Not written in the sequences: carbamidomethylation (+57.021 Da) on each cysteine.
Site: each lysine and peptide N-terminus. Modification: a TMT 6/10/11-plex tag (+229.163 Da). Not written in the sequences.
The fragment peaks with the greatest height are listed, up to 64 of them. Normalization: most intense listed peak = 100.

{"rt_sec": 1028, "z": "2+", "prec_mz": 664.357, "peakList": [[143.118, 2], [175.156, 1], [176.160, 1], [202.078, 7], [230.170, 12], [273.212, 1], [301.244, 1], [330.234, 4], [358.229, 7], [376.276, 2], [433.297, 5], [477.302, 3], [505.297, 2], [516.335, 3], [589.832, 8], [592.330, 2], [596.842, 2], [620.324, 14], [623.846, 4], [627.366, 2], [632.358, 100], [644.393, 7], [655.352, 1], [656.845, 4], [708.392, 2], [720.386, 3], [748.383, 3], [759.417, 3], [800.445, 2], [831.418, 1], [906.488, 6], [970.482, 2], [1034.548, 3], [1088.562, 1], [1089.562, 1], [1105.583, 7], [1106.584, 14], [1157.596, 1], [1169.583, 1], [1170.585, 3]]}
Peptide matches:
* QFDQM[Oxidation]GK (confident, 99%)
Modified residues: oxidation on M5
Molecular formula: C52[13C]8H96N12[15N]2O17S
Residues the ladder does not order: none
Ions assigned: 376.276 y1, 433.297 y2, 708.392 y4, 970.482 y6, 358.229 b1, 505.297 b2, 620.324 b3, 748.383 b4, 516.335 y3-CH4SO, 644.393 y4-CH4SO, 759.417 y5-CH4SO, 906.488 y6-CH4SO, 831.418 b5-CH4SO, 330.234 a1, 477.302 a2, 592.330 a3, 720.386 a4, 632.358 precursor-CH4SO++, 655.352 precursor-H2O++, 230.170 intact tag

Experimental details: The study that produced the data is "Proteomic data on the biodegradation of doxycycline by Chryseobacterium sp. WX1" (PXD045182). In terms of species, the sample is from Chryseobacterium sp. P567. Conditions of this sample: strain: WX1; material: cells; time: 24 h; medium: doxycycline degradation medium. Protease for the digest: trypsin. Precursors were fragmented using HCD; instrument: Orbitrap Exploris 480.